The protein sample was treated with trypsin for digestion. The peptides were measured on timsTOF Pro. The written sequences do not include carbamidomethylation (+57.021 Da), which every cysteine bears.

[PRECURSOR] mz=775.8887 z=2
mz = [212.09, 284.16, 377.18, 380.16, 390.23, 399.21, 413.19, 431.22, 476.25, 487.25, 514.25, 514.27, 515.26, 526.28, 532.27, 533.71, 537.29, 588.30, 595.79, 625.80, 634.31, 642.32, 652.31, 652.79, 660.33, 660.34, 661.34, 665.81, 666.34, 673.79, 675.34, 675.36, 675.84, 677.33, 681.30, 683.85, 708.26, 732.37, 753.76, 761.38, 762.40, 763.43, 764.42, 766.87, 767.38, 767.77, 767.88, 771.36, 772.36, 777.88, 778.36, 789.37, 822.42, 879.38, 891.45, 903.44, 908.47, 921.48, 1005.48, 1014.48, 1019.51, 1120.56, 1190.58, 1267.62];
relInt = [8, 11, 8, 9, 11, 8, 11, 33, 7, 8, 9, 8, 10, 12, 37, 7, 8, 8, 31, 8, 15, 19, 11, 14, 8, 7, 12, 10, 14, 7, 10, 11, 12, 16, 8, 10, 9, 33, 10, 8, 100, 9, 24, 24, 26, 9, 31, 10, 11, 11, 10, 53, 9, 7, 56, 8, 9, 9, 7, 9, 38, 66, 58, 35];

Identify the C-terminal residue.
Lysine (K).

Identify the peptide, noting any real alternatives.
SPVFTQEPQFSGVK
How sure: 99%
Alternatives: none in contention

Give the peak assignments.
* 762.40 = y7
* 1120.56 = y10
* 891.45 = y8
* 789.37 = b7
* 1019.51 = y9
* 532.27 = b5
* 1267.62 = y11
* 431.22 = b4
* 732.37 = y13(2+)
* 767.88 = parent-NH3(2+) isotope
* 767.38 = parent-NH3(2+)
* 766.87 = parent-H2O(2+)
* 642.32 = b6-H2O
* 634.31 = y11(2+)
* 284.16 = b3
* 390.23 = y4
* 771.36 = b7-H2O
* 675.34 = y12-NH3(2+)
* 683.85 = y12(2+)
* 1014.48 = b9
* 625.80 = y11-NH3(2+)
* 537.29 = y5
* 514.27 = b5-H2O
* 476.25 = VFTQ internal
* 660.34 = b6

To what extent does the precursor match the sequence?
theoretical_mz=775.8961; error=-9.5 ppm.

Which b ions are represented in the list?
b3, b4, b5, b6, b7 and b9.